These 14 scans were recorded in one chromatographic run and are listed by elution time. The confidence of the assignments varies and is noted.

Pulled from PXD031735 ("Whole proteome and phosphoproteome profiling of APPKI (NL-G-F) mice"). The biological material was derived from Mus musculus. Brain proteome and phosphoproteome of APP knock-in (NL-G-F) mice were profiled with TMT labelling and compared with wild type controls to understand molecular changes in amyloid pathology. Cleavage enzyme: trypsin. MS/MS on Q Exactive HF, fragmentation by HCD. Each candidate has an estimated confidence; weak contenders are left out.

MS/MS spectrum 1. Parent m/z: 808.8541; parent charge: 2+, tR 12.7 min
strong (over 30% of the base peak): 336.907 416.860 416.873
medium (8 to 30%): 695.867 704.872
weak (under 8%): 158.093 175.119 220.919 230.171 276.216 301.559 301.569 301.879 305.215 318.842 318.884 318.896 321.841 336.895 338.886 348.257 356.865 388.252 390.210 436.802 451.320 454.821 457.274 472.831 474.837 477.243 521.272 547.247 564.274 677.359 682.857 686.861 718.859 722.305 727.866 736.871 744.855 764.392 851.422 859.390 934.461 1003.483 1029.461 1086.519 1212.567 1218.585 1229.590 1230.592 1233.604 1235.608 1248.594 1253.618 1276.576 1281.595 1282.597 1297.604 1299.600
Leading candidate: (tmtpro)-M(ox)S(ph)M(ox)SSISSGSAR, 90%
Ion assignments: 158.093 y1-NH3, 175.119 y1, 305.215 cleaved tag, 390.210 y4, 477.243 y5, 521.272 b2-H3PO4, 547.247 y6-NH3, 564.274 y6, 677.359 y7, 764.392 y8, 851.422 y9, 934.461 y10-CH4SO

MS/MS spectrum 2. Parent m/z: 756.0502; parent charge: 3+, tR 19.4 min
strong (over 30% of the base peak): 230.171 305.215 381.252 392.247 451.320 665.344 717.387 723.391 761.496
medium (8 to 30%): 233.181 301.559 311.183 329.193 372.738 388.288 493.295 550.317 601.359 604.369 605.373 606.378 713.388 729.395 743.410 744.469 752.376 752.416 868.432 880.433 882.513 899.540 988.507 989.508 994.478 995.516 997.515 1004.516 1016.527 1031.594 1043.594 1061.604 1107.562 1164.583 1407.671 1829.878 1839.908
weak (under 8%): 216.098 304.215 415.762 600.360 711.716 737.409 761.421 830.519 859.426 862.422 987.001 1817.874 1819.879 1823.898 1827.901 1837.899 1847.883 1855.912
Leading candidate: (tmtpro)-STGDSQNLGSSS(ph)PGRK(tmtpro), 98%
Ion assignments: 216.098 internal SQ, 304.215 y2(2+), 305.215 cleaved tag, 311.183 internal PGR, 372.738 y4-NH3(2+), 381.252 y4(2+), 392.247 b1, 415.762 y5-H3PO4(2+), 451.320 y1, 493.295 b2, 550.317 b3, 665.344 b4, 723.391 precursor-H3PO4(3+), 744.469 y4-NH3, 752.376 b5, 752.416 y12-H3PO4(2+), 761.496 y4, 830.519 y5-H3PO4, 859.426 b15-H3PO4(2+), 862.422 b6-H2O, 880.433 b6, 994.478 b7, 997.515 y6-H2O, 1061.604 y8-H3PO4, 1107.562 b8, 1164.583 b9, 1407.671 b12-H3PO4

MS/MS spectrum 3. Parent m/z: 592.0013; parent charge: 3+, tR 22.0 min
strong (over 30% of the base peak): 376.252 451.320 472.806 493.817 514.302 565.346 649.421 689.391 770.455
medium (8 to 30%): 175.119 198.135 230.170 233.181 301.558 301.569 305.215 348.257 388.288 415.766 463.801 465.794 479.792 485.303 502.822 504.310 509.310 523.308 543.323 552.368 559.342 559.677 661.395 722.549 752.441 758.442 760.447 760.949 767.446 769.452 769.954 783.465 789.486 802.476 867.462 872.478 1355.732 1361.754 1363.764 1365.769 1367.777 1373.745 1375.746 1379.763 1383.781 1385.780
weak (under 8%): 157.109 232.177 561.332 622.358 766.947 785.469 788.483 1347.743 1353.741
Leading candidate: (tmtpro)-AQGQIRS(ph)PTK(tmtpro), 99%
Ion assignments: 305.215 cleaved tag, 348.257 a1, 376.252 b1, 451.320 y1, 479.792 b6(2+), 504.310 b2, 514.302 b7-H3PO4(2+), 543.323 b3-H2O, 552.368 y2, 559.342 precursor-H3PO4(3+), 559.677 precursor-H3PO4(3+) M+1, 561.332 b3, 649.421 y3, 661.395 a4, 689.391 b4, 802.476 b5

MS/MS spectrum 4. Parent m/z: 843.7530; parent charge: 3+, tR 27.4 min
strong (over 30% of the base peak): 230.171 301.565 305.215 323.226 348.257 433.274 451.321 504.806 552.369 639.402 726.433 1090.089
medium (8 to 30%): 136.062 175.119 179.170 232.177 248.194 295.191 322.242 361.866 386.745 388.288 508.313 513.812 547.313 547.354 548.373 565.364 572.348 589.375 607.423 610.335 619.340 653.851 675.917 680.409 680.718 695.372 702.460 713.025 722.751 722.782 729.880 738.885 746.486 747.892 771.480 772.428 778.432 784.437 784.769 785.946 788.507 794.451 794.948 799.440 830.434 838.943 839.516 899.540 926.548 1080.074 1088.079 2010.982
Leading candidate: (tmtpro)-QRIS(ph)QHGGSS(ph)TSLSSTK(tmtpro), 50% / (tmtpro)-QRIS(ph)QHGGSST(ph)SLSSTK(tmtpro), 30% / (tmtpro)-QRIS(ph)QHGGSSTS(ph)LSSTK(tmtpro), 5% / (tmtpro)-QRIS(ph)QHGGS(ph)STSLSSTK(tmtpro), 5%
The fragments leave the site open.
Ion assignments (top candidate): 295.191 b2(2+), 305.215 cleaved tag, 433.274 b1, 451.321 y1, 547.313 b7-H3PO4(2+), 552.369 y2, 572.348 b2-NH3, 589.375 b2, 619.340 b9-H3PO4(2+), 639.402 y3, 702.460 b3, 726.433 y4, 771.480 b4-H3PO4, 839.516 y5, 899.540 b5-H3PO4, 926.548 y6

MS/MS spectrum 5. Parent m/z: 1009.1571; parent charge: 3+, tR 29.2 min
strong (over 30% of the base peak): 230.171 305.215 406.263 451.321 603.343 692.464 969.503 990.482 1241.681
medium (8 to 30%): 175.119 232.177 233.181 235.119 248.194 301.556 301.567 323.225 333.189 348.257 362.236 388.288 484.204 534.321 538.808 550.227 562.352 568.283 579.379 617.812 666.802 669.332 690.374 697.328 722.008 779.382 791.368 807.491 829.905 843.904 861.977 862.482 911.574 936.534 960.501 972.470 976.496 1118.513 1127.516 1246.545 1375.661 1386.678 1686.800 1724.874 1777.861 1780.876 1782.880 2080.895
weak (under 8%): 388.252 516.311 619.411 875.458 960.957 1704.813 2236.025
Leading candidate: (tmtpro)-TQS(ph)SGQDGRPQEEPHAEDLQK(tmtpro), 75% / (tmtpro)-TQSS(ph)GQDGRPQEEPHAEDLQK(tmtpro), 25%
The fragments leave the site open.
Ion assignments (top candidate): 235.119 internal PH, 305.215 cleaved tag, 406.263 b1, 451.321 y1, 484.204 internal PQEE, 516.311 b2-H2O, 534.321 b2, 550.227 internal PHAED, 562.352 y2-NH3, 579.379 y2, 603.343 b3-H3PO4, 690.374 b4-H3PO4, 692.464 y3, 779.382 b12-H3PO4(2+), 807.491 y4, 843.904 b13-H3PO4(2+), 875.458 b6-H3PO4, 936.534 y5, 960.501 y14-H2O(2+), 960.957 b15-H3PO4(2+), 969.503 y14(2+), 976.496 precursor-H3PO4(3+), 990.482 b7-H3PO4, 1118.513 b18-H3PO4(2+), 1241.681 y8, 1686.800 b13-H3PO4, 1724.874 y12, 2236.025 b18-H3PO4

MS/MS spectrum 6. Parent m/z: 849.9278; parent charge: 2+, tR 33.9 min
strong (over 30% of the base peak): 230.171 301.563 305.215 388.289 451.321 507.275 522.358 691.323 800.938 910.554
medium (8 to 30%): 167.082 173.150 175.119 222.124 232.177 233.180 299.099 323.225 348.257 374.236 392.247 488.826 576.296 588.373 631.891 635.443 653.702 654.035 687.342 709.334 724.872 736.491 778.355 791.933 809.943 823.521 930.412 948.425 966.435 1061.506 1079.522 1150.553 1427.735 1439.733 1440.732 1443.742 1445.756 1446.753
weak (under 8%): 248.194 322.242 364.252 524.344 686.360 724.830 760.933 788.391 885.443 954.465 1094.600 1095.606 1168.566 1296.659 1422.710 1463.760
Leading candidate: (tmtpro)-SDS(ph)DSSTLAK(tmtpro), 85% / (tmtpro)-SDSDS(ph)STLAK(tmtpro), 10%
The fragments leave the site open.
Ion assignments (top candidate): 305.215 cleaved tag, 364.252 a1, 392.247 b1, 451.321 y1, 507.275 b2, 522.358 y2, 576.296 b3-H3PO4, 635.443 y3, 691.323 b4-H3PO4, 736.491 y4, 778.355 b5-H3PO4, 800.938 precursor-H3PO4(2+), 823.521 y5, 910.554 y6, 966.435 b7-H3PO4, 1079.522 b8-H3PO4, 1094.600 y8-H3PO4, 1095.606 y8-H3PO4 M+1, 1150.553 b9-H3PO4

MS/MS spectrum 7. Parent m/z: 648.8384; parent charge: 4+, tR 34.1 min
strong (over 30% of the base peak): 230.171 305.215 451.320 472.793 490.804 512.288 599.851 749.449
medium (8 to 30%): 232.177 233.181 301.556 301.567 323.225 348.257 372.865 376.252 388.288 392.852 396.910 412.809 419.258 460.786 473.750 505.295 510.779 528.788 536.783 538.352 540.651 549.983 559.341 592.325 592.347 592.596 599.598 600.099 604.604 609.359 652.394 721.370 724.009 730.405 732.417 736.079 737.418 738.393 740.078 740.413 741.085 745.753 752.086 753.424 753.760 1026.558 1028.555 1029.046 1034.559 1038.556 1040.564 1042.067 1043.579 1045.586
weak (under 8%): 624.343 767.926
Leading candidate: (tmtpro)-AESES(ph)RK(tmtpro)SS(ph)LPNSK(tmtpro), 45% / (tmtpro)-AESES(ph)RK(tmtpro)S(ph)SLPNSK(tmtpro), 40% / (tmtpro)-AESESRK(tmtpro)S(ph)S(ph)LPNSK(tmtpro), 10%
The fragments leave the site open.
Ion assignments (top candidate): 305.215 cleaved tag, 348.257 a1, 376.252 b1, 451.320 y1, 473.750 b6-H3PO4(2+), 505.295 b2, 538.352 y2, 592.325 b3, 624.343 precursor-H3PO4(4+), 652.394 y3, 721.370 b4, 732.417 y4-NH3, 749.449 y4

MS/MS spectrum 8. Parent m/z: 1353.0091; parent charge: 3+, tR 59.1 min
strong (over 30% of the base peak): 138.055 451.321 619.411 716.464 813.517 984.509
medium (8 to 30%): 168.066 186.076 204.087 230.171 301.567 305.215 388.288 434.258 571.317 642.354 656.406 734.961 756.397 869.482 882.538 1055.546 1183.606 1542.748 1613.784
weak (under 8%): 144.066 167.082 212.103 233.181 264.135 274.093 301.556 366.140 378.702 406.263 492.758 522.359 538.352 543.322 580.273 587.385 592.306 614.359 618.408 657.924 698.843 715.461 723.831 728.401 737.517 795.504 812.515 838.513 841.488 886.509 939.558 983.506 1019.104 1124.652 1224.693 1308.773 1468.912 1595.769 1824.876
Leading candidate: (tmtpro)-EHANIDAQSGSQAPNPSTTIS(ph)PGK(tmtpro)S(ph)PPPAK(tmtpro), 65% / (tmtpro)-EHANIDAQSGSQAPNPS(ph)TTISPGK(tmtpro)S(ph)PPPAK(tmtpro), 10% / (tmtpro)-EHANIDAQSGSQAPNPSTT(ph)ISPGK(tmtpro)S(ph)PPPAK(tmtpro), 5% / (tmtpro)-EHANIDAQSGSQAPNPST(ph)TISPGK(tmtpro)S(ph)PPPAK(tmtpro), 5%
The fragments leave the site open.
Ion assignments (top candidate): 212.103 internal PN, 305.215 cleaved tag, 378.702 b4(2+), 406.263 a1, 434.258 b1, 451.321 y1, 492.758 b6(2+), 522.359 y2, 543.322 a2, 571.317 b2, 587.385 internal PGK(tmtpro), 592.306 b8(2+), 614.359 a3, 619.411 y3, 642.354 b3, 657.924 y7-H3PO4(2+), 698.843 b11-H2O(2+), 716.464 y4, 728.401 a4, 734.961 y9-H3PO4(2+), 756.397 b4, 813.517 y5, 841.488 a5, 869.482 b5, 882.538 y6-H3PO4, 984.509 b6, 1055.546 b7, 1183.606 b8, 1468.912 y9-H3PO4, 1542.748 b12, 1595.769 b13-H2O, 1613.784 b13, 1824.876 b15

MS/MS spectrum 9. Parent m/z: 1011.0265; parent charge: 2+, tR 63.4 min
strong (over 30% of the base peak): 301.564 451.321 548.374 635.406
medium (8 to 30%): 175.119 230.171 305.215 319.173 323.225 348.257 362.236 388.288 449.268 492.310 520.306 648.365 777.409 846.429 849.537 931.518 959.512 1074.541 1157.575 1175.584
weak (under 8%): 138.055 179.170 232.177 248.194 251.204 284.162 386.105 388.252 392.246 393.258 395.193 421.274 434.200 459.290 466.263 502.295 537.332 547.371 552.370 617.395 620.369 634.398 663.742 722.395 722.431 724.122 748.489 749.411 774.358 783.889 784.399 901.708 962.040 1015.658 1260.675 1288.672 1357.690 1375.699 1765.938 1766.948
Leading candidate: (tmtpro)-GSAQES(ph)LDTISPK(tmtpro), 99%
Ion assignments: 305.215 cleaved tag, 362.236 b1, 421.274 a2, 449.268 b2, 451.321 y1, 492.310 a3, 502.295 b3-H2O, 520.306 b3, 548.374 y2, 617.395 y3-H2O, 620.369 a4, 635.406 y3, 648.365 b4, 748.489 y4, 749.411 a5, 777.409 b5, 846.429 b6-H3PO4, 849.537 y5, 959.512 b7-H3PO4, 962.040 precursor-H3PO4(2+), 1074.541 b8-H3PO4, 1175.584 b9-H3PO4, 1288.672 b10-H3PO4, 1375.699 b11-H3PO4

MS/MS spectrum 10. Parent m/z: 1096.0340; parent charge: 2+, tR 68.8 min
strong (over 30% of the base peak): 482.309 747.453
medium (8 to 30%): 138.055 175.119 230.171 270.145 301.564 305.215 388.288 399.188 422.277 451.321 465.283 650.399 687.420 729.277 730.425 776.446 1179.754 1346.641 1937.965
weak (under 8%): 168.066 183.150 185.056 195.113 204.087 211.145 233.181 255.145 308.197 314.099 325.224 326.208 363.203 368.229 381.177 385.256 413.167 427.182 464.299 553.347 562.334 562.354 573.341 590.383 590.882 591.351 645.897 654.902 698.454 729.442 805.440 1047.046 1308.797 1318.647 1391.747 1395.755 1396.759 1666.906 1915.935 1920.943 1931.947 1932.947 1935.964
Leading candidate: (ac)-S(ph)DSLDNEEK(tmtpro)PPAPPLR, 55% / (ac)-SDS(ph)LDNEEK(tmtpro)PPAPPLR, 40%
The fragments leave the site open.
Ion assignments (top candidate): 175.119 y1, 183.150 internal PL-CO, 195.113 internal PP, 211.145 internal PL, 305.215 cleaved tag, 308.197 internal PPL, 314.099 b3-H3PO4, 363.203 internal PPAP, 368.229 y3-NH3, 385.256 y3, 427.182 b4-H3PO4, 464.299 y4-H2O, 465.283 y4-NH3, 482.309 y4, 553.347 y5, 562.354 internal EK(tmtpro), 573.341 internal PPAPPL, 590.383 y8(2+), 590.882 y8(2+) M+1, 645.897 y9-H2O(2+), 650.399 y6, 654.902 y9(2+), 698.454 internal K(tmtpro)PPA, 730.425 y7-NH3, 747.453 y7, 776.446 y11(2+), 805.440 internal NEEK(tmtpro), 1047.046 precursor-H3PO4(2+), 1179.754 y8, 1308.797 y9, 1346.641 b9-H3PO4, 1666.906 y12

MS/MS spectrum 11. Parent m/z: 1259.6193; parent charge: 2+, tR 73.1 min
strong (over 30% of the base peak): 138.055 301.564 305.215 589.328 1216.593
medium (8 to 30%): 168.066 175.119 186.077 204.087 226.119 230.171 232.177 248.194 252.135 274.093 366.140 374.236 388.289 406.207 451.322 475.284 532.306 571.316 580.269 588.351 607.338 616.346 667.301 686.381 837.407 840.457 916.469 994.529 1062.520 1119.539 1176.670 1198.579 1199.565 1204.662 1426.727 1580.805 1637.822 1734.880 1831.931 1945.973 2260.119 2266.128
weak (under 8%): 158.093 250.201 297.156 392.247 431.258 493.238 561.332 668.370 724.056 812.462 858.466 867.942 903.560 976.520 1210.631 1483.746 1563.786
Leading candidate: (tmtpro)-ST(ph)GGPPGPGPLPGPQGLSSSSGSR, 70% / (tmtpro)-S(ph)TGGPPGPGPLPGPQGLSSSSGSR, 30%
The fragments leave the site open.
Ion assignments (top candidate): 158.093 y1-NH3, 175.119 y1, 226.119 internal PQ, 252.135 internal GPP, 305.215 cleaved tag, 392.247 b1, 406.207 y4, 475.284 b2-H3PO4, 493.238 y5, 532.306 b3-H3PO4, 580.269 y6, 589.328 b4-H3PO4, 667.301 y7, 686.381 b5-H3PO4, 837.407 y9, 840.457 b7-H3PO4, 867.942 y19(2+), 916.469 y20(2+), 994.529 b9-H3PO4, 1062.520 y11, 1119.539 y12, 1198.579 y13-H2O, 1199.565 y13-NH3, 1204.662 b11-H3PO4, 1210.631 precursor-H3PO4(2+), 1216.593 y13, 1426.727 y15, 1483.746 y16, 1563.786 y17-NH3, 1580.805 y17, 1637.822 y18, 1734.880 y19, 1831.931 y20, 1945.973 y22

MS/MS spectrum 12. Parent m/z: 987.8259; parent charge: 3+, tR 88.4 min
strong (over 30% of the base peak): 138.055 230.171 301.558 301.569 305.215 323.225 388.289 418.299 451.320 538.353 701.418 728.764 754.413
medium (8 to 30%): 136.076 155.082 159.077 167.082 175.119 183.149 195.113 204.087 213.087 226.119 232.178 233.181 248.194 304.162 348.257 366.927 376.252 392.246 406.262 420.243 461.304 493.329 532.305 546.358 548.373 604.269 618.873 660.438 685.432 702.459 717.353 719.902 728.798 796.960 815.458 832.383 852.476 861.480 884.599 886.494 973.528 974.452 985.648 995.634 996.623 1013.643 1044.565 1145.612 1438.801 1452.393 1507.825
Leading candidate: (tmtpro)-LQRPLTPGS(ph)SDS(ph)LTASANYSK(tmtpro), 85% / (tmtpro)-LQRPLTPGSS(ph)DS(ph)LTASANYSK(tmtpro), 5%
The fragments leave the site open.
Ion assignments (top candidate): 136.076 Y immonium, 305.215 cleaved tag, 418.299 b1, 451.320 y1, 538.353 y2, 546.358 b2, 618.873 b9-H3PO4(2+), 685.432 b3-NH3, 701.418 y3, 702.459 b3, 719.902 b11-H3PO4(2+), 815.458 y4, 886.494 y5, 973.528 y6, 985.648 a6, 995.634 b6-H2O, 996.623 b6-NH3, 1013.643 b6, 1044.565 y7, 1145.612 y8, 1438.801 b11-H3PO4

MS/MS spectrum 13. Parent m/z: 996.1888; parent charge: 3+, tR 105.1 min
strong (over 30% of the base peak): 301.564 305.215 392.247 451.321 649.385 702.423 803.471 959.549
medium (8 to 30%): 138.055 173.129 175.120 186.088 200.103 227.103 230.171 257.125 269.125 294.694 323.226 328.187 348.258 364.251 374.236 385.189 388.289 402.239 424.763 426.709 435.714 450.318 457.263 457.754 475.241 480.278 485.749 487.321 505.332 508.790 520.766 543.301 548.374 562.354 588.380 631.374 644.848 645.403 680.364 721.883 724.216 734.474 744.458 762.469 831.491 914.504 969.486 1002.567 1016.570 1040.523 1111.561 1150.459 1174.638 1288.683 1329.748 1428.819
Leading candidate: (tmtpro)-SLGSLS(ph)QGSANATVLDVAQTGGHK(tmtpro), 95%
Ion assignments: 186.088 internal QG, 200.103 internal AQ, 257.125 internal ANA, 294.694 y2(2+), 305.215 cleaved tag, 328.187 internal VLD, 364.251 a1, 392.247 b1, 402.239 y5(2+), 451.321 y1, 457.263 y6-H2O(2+), 457.754 y6-NH3(2+), 487.321 b2-H2O, 505.332 b2, 562.354 b3, 588.380 y2, 631.374 b4-H2O, 645.403 y3, 649.385 b4, 702.423 y4, 734.474 a5, 744.458 b5-H2O, 762.469 b5, 803.471 y5, 831.491 b6-H3PO4, 914.504 y6-NH3, 959.549 b7-H3PO4, 1002.567 y7, 1016.570 b8-H3PO4, 1174.638 b10-H3PO4, 1288.683 b11-H3PO4, 1329.748 y10, 1428.819 y11

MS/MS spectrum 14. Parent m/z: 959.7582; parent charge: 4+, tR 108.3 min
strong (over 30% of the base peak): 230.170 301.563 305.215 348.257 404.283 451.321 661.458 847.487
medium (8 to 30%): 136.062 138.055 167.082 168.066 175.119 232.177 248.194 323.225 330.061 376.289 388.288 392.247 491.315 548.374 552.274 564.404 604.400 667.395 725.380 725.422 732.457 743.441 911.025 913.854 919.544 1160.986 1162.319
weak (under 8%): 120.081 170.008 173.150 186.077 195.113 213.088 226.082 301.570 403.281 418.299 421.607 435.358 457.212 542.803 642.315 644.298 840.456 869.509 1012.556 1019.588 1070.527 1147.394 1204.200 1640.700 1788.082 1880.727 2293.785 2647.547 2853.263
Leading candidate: (tmtpro)-VSLQDPS(ph)ALATSK(tmtpro)ES(ph)SK(tmtpro)DEEPLK(tmtpro), 25% / (tmtpro)-VSLQDPS(ph)ALATS(ph)K(tmtpro)ESSK(tmtpro)DEEPLK(tmtpro), 20% / (tmtpro)-VSLQDPS(ph)ALATSK(tmtpro)ESS(ph)K(tmtpro)DEEPLK(tmtpro), 20% / (tmtpro)-VSLQDPS(ph)ALAT(ph)SK(tmtpro)ESSK(tmtpro)DEEPLK(tmtpro), 20%
The fragments leave the site open.
Ion assignments (top candidate): 305.215 cleaved tag, 376.289 a1, 404.283 b1, 451.321 y1, 491.315 b2, 564.404 y2, 604.400 b3, 661.458 y3, 725.422 y7-NH3(2+), 732.457 b4, 847.487 b5, 919.544 y5